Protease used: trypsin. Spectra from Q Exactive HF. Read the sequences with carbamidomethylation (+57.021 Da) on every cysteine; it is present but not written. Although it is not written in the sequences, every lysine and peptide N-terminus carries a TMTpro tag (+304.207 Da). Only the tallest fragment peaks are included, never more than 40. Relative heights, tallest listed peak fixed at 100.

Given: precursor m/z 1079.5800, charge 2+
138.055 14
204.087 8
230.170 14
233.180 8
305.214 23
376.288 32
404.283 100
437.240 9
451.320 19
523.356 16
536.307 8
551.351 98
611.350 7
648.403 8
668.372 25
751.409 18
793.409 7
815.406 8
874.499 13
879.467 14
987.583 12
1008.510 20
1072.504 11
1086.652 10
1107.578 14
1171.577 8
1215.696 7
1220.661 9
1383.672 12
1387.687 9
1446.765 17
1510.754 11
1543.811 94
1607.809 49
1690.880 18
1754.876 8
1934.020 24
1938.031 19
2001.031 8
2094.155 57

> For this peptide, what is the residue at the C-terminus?
Lysine, i.e. K.

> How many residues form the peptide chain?
It has 13 residues.

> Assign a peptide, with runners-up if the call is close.
VFPPEIVEQM(+15.99)GCK (99%)

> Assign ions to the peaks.
305.214 [intact tag], 376.288 [a1], 404.283 [b1], 437.240 [internal-PPEI], 451.320 [y1], 523.356 [a2], 536.307 [internal-PPEIV], 551.351 [b2], 611.350 [y2], 648.403 [b3], 668.372 [y3], 751.409 [y4-CH4SO], 815.406 [y4], 874.499 [b5], 879.467 [y5-CH4SO], 987.583 [b6], 1008.510 [y6-CH4SO], 1072.504 [y6], 1086.652 [b7], 1107.578 [y7-CH4SO], 1171.577 [y7], 1215.696 [b8], 1220.661 [y8-CH4SO], 1446.765 [y10-CH4SO], 1510.754 [y10], 1543.811 [y11-CH4SO], 1607.809 [y11], 1690.880 [y12-CH4SO], 1754.876 [y12]

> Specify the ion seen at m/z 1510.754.
The ion observed at m/z 1510.754 is y10. It represents the last 10 residues (PEIVEQMGCK), charge 1+.

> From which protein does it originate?
Vesicle-fusing ATPase (Nsf, Q9QUL6), residues 239 to 251.

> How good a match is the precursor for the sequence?
The theoretical m/z is 1079.5802, which gives an error of -0.2 ppm.